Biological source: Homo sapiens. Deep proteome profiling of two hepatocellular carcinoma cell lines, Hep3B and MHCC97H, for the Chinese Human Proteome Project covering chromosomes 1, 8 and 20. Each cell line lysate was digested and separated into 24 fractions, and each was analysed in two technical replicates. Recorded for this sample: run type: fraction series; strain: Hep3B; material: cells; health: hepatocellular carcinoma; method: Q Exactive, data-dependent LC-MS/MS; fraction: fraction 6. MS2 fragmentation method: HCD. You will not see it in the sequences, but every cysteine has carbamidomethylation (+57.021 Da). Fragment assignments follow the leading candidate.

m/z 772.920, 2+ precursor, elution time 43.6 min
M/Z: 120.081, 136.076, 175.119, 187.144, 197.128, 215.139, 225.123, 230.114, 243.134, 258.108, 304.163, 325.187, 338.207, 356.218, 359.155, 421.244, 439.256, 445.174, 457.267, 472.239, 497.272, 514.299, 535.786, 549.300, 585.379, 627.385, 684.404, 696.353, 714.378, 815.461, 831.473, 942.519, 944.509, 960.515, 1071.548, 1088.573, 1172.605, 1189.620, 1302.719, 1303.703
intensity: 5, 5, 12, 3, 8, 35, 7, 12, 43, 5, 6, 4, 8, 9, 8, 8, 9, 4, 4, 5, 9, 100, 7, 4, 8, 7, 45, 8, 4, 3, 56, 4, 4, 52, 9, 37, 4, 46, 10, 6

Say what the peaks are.
y4 (514.30); y7 (831.47); y8 (960.52); y10 (1189.62); y6 (684.40); b2 (243.13); y9 (1088.57); a2 (215.14); y1 (175.12); internal TQ (230.11); b3 (356.22); y9-NH3 (1071.55); b4-H2O (439.26); y4-NH3 (497.27); b3-H2O (338.21); internal TQE (359.16); b6-H2O (696.35); y5 (627.39); y9-H2O^2 (535.79); b2-H2O (225.12); y2 (304.16); F immonium (120.08); internal QE (258.11); internal LTQE (472.24); y10-NH3 (1172.61); b4 (457.27)

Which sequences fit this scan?
ELLTQEFGIPIER
Confidence: 0.99

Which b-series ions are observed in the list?
b2, b3 and b4.

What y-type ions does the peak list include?
y1, y2, y4, y5, y6, y7, y8, y9 and y10.